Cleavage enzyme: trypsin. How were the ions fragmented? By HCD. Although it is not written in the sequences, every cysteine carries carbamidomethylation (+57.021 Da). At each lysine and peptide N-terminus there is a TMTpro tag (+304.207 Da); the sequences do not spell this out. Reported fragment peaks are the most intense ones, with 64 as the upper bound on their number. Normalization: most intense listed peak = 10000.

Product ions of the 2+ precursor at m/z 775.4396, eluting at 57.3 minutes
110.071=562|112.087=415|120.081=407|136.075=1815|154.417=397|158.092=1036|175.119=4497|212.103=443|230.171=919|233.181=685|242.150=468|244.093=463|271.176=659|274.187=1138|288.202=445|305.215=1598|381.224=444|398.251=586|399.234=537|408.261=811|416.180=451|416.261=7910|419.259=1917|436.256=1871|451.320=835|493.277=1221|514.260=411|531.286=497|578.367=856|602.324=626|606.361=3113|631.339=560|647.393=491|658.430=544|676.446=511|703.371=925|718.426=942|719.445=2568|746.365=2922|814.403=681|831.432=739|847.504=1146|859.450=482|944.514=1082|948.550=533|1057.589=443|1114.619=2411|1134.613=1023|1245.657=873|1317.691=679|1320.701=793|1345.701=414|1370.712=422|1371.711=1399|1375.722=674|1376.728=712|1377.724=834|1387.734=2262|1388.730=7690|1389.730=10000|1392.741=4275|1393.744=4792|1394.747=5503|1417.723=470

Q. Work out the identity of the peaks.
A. 175.119 -> y1+, 288.202 -> y2+, 416.261 -> y3+, 531.286 -> y4+, 602.324 -> y5+, 703.371 -> y6+, 831.432 -> y7+, 944.514 -> y8+, 1057.589 -> y9+, 1114.619 -> y10+, 436.256 -> b1+, 493.277 -> b2+, 606.361 -> b3+, 719.445 -> b4+, 847.504 -> b5+, 948.550 -> b6+, 1134.613 -> b8+, 158.092 -> y1-NH3+, 271.176 -> y2-NH3+, 398.251 -> y3-H2O+, 399.234 -> y3-NH3+, 514.260 -> y4-NH3+, 814.403 -> y7-NH3+, 1245.657 -> b9-NH3+, 408.261 -> a1+, 578.367 -> a3+, 416.180 -> internal QTAD, 112.087 -> imm. R-NH3, 305.215 -> intact tag

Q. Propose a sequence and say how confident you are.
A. MGLIQTADQLR (confident)

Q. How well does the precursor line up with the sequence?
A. The calculated m/z equals 775.4382; accordingly, the error equals +1.8 ppm.